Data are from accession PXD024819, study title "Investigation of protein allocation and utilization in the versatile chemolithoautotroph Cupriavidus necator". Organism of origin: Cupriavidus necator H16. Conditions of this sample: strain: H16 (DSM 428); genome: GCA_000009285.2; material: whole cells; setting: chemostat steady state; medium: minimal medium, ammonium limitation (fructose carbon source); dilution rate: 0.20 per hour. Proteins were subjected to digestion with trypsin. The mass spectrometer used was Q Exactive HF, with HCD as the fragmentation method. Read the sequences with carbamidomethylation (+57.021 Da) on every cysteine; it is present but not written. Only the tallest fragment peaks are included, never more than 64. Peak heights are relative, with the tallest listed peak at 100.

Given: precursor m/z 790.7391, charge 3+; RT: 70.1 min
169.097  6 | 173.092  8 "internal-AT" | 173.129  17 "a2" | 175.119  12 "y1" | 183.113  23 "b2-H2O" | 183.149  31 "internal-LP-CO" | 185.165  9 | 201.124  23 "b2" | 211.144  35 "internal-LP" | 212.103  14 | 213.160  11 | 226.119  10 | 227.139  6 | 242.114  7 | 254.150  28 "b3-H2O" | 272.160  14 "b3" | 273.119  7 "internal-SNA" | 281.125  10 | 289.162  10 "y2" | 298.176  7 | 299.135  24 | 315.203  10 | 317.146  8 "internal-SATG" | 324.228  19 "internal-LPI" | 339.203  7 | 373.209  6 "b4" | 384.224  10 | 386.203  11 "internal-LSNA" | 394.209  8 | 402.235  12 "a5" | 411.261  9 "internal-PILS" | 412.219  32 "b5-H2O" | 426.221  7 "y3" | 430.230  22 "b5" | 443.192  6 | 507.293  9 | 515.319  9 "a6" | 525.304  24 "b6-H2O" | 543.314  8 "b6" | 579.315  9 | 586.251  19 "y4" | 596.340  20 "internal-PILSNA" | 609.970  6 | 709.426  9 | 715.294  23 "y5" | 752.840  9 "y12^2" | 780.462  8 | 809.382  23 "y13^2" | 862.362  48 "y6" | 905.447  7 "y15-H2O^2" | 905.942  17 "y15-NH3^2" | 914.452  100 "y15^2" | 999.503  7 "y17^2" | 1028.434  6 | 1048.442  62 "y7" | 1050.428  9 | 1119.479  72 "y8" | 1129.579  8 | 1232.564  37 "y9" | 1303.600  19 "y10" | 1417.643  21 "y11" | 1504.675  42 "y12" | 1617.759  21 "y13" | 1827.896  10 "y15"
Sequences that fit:
1) LSATGLPILSNALAWFECHNR - confident, 99%
PTMs: only the fixed ones
Formula: C106H164N30O30S
Precursor mass error: +0.2 ppm
Bonds covered: 18 of 20
From protein: Conserved protein/domain typically associated with flavoprotein oxygenases, DIM6/NTAB family (H16_A2811, Q0K7Y2)
Protein's organism: Cupriavidus necator
Precursor neutral mass: 2369.195 Da
Residues whose order the peaks leave open: L1-S2, P7-I8